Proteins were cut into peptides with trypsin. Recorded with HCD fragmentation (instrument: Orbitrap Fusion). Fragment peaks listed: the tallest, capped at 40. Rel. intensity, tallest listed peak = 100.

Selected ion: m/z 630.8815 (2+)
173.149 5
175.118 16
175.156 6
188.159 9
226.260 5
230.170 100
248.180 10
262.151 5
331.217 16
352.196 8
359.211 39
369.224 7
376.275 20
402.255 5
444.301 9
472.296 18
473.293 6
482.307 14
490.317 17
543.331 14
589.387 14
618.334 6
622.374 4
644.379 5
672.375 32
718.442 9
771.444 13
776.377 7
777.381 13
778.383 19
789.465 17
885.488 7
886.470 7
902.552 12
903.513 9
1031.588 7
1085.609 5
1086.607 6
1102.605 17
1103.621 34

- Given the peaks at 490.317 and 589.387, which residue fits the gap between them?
  Spacing 99.070 -> valine (V), residue mass 99.068.

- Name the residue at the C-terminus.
  K, lysine.

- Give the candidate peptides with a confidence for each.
  (tmt)-EIAEVNK(tmt) 99%

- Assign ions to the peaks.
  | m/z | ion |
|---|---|
| 376.275 | y1 +K(tmt) |
| 490.317 | y2 +N |
| 589.387 | y3 +V |
| 789.465 | y5 +AE |
| 902.552 | y6 +I |
| 359.211 | b1 +(tmt)-E |
| 472.296 | b2 +I |
| 543.331 | b3 +A |
| 672.375 | b4 +E |
| 771.444 | b5 +V |
| 885.488 | b6 +N |
| 473.293 | y2-NH3 |
| 331.217 | a1 |
| 444.301 | a2 |
| 644.379 | a4 |
| 230.170 | cleaved tag |

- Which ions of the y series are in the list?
  y1, y2, y3, y5 and y6.

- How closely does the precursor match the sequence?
  That is an error of -0.5 ppm, since the calculated m/z is 630.8818.

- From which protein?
  Mediator of RNA polymerase II transcription subunit 30 (MED30, Q96HR3), residues 141 to 147.

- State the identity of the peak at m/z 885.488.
  m/z 885.488 = b6; the first 6 residues (EIAEVN), charge 1+.